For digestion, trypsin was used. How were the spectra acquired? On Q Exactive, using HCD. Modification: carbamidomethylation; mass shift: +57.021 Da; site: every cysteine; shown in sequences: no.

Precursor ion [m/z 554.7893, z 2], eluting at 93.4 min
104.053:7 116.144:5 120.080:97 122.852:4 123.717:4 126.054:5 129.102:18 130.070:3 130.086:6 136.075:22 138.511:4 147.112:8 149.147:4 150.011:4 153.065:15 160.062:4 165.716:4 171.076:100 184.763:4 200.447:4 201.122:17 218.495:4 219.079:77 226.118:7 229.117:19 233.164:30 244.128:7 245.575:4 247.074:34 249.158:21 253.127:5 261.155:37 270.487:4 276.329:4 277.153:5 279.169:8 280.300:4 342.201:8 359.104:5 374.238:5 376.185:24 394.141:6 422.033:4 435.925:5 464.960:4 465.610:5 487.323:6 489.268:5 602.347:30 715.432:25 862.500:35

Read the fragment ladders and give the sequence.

Precursor record: m/z 554.7893 | charge 2+ | neutral mass 1107.564 Da.

From a start of water plus a proton (19.018), the y ions read from the C-terminal end:
y1 147.112: +128.094 = K
y2 261.155: +114.043 = N
y3 374.238: +113.083 = L/I
y4 487.323: +113.085 = L/I
y5 602.347: +115.024 = D
y6 715.432: +113.085 = L/I
y7 862.500: +147.068 = F
Gap from the last y ion to MH+: 246.07 = maybe D + M; order not shown

b-ion ladder, read starting at the N-terminus, from a single proton (1.007):
b2 247.074: +246.067 = maybe D + M; order not shown
b3 394.141: +147.067 = F

Combined: [246.067 Da]FLDLLNK. These steps give only the mass of each gap. L = Leu or Ile.

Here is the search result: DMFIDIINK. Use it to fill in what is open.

Gap 246.067 -> DM (246.067)
Calculated mass 1107.563 Da; observed 1107.564 Da.

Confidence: 99%
Explained peaks: 104.053 = imm M; 120.080 = imm F; 129.102 = y1-H2O; 130.086 = y1-NH3; 147.112 = y1; 201.122 = internal ID-CO; 219.079 = a2; 229.117 = internal ID; 244.128 = y2-NH3; 247.074 = b2; 261.155 = y2; 342.201 = internal IDI; 374.238 = y3; 376.185 = internal FID; 394.141 = b3; 487.323 = y4; 489.268 = internal FIDI; 602.347 = y5; 715.432 = y6; 862.500 = y7